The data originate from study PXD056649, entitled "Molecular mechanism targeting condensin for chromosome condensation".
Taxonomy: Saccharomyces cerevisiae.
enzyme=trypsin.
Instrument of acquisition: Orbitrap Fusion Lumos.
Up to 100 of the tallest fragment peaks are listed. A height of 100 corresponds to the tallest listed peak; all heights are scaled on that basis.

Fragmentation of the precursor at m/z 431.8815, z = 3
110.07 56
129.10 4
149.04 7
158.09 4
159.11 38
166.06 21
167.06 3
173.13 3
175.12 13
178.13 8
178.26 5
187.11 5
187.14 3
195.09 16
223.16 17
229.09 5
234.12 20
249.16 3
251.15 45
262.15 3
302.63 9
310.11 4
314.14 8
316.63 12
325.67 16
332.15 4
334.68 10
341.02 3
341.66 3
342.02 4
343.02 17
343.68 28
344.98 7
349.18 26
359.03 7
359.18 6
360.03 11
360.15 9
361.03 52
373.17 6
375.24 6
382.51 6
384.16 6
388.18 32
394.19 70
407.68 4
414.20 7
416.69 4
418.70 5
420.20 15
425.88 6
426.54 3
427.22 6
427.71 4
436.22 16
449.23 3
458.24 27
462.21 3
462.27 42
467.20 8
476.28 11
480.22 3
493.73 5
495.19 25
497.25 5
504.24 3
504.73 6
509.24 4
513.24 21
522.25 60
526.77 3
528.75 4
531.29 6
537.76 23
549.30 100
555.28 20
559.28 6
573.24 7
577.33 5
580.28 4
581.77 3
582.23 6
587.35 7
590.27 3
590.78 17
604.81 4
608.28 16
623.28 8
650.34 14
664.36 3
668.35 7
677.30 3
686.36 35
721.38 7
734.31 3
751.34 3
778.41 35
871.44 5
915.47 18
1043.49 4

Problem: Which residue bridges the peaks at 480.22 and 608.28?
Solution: gap=128.06; residue=glutamine (Q); residue mass=128.06

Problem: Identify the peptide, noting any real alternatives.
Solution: LHGDGQHSISSR
Posterior probability: 0.99

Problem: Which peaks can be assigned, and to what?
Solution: {"110.07": "imm. H", "158.09": "y1-NH3", "175.12": "y1", "195.09": "int. HG", "223.16": "a2", "251.15": "b2", "262.15": "y2", "310.11": "int. HGD", "332.15": "y3-NH3", "334.68": "y6-H2O 2+", "343.68": "y6 2+", "349.18": "y3", "373.17": "b7 2+", "394.19": "y11 3+", "407.68": "b8-H2O 2+", "416.69": "b8 2+", "425.88": "parent-H2O 3+", "427.22": "y8-H2O 2+", "427.71": "y8-NH3 2+", "436.22": "y8 2+", "462.21": "b5-H2O", "462.27": "y4", "480.22": "b5", "493.73": "y9 2+", "513.24": "y10-H2O 2+", "522.25": "y10 2+", "531.29": "y5-H2O", "549.30": "y5", "580.28": "a6", "581.77": "y11-H2O 2+", "590.27": "b6-H2O", "590.78": "y11 2+", "608.28": "b6", "668.35": "y6-H2O", "686.36": "y6", "871.44": "y8", "1043.49": "y10"}